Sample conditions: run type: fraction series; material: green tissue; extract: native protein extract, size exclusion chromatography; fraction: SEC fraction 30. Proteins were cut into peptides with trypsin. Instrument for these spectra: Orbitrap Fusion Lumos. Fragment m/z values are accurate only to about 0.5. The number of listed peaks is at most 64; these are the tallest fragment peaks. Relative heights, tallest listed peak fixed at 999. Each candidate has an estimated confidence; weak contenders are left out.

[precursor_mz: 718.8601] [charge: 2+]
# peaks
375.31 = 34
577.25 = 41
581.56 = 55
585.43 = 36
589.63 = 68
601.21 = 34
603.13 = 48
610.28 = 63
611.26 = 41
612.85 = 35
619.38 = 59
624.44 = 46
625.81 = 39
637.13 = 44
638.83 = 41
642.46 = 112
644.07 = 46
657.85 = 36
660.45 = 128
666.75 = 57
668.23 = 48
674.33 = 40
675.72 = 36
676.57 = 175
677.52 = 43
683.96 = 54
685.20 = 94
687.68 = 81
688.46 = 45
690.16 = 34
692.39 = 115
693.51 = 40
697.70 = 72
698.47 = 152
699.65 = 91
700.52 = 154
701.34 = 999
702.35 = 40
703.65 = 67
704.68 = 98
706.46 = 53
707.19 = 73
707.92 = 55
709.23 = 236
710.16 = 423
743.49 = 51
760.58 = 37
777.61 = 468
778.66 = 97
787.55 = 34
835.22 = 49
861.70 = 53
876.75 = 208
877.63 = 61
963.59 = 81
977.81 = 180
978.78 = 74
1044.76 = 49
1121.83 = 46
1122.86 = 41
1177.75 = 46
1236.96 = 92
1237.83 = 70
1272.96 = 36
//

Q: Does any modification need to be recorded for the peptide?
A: Nope.

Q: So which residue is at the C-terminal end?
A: Lysine (K)

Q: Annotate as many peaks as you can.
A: 777.61 = y7; 710.16 = prec-H2O²⁺; 876.75 = y8; 977.81 = y9; 676.57 = y6; 660.45 = b7; 642.46 = b7-H2O; 778.66 = y7 iso1; 1236.96 = y12; 978.78 = y9 iso1; 1237.83 = y12 iso1; 589.63 = y5; 877.63 = y8 iso1; 743.49 = b8-H2O; 1044.76 = b11-H2O; 1177.75 = b12; 1121.83 = y11; 677.52 = y6 iso1; 1122.86 = y11 iso1; 760.58 = y7-NH3; 375.31 = y3

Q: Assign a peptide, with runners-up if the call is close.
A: AEDGSTVTSTIDLK
Confidence: 99%
Lower-ranked matches: -

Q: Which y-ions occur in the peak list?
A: y3, y5, y6, y7, y8, y9, y11 and y12.

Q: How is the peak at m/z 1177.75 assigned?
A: It is b12 at m/z 1177.75: the first 12 residues (AEDGSTVTSTID), charge 1+.

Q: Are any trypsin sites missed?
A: There are none.